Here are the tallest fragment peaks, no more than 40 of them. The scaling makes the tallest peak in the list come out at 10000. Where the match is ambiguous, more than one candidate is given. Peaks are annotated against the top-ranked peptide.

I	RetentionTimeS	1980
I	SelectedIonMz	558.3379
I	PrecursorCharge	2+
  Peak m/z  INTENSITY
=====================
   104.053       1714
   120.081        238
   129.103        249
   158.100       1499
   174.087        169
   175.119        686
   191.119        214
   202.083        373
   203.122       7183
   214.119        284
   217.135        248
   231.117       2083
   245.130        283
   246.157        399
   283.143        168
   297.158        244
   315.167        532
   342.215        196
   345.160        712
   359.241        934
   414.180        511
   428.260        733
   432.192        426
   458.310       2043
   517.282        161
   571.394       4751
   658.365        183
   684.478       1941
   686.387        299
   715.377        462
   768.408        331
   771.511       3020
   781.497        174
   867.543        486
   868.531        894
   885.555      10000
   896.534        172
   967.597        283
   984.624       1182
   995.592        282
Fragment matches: {"175.12": "y1 +R", "246.16": "y2 +A", "359.24": "y3 +L", "458.31": "y4 +V", "571.39": "y5 +L", "684.48": "y6 +L", "771.51": "y7 +S", "885.56": "y8 +N", "984.62": "y9 +V", "231.12": "b2 +MV", "345.16": "b3 +N", "432.19": "b4 +S", "658.37": "b6 +LL", "342.22": "y3-NH3", "867.54": "y8-H2O", "868.53": "y8-NH3", "967.60": "y9-NH3", "414.18": "b4-H2O", "203.12": "a2", "174.09": "internal NS-CO", "202.08": "internal NS", "214.12": "internal VN", "297.16": "internal NSL-H2O", "315.17": "internal NSL", "104.05": "immonium M"}
Peptide: MVNSLLVLAR (very high)
Elemental formula: C49H90N14O13S
Theoretical neutral mass: 1114.6533 Da
Precursor error: +7.2 ppm
Bond coverage: 9 of 9
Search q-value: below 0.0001
From protein: histidine kinase (DVU_0013, Q72G47)
Taxon: Nitratidesulfovibrio vulgaris

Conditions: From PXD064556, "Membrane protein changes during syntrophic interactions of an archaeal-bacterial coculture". Organisms in this study: Nitratidesulfovibrio vulgaris str. Hildenborough and Methanococcus maripaludis S2. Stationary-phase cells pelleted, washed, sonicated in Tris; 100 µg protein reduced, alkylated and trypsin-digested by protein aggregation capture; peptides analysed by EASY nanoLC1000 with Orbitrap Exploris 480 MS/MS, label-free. Experimental condition: material: whole cells; medium: CCMA medium, anaerobic, 37 °C; time: stationary phase. Proteins were cut into peptides with trypsin. Recorded with HCD fragmentation (instrument: Orbitrap Exploris 480).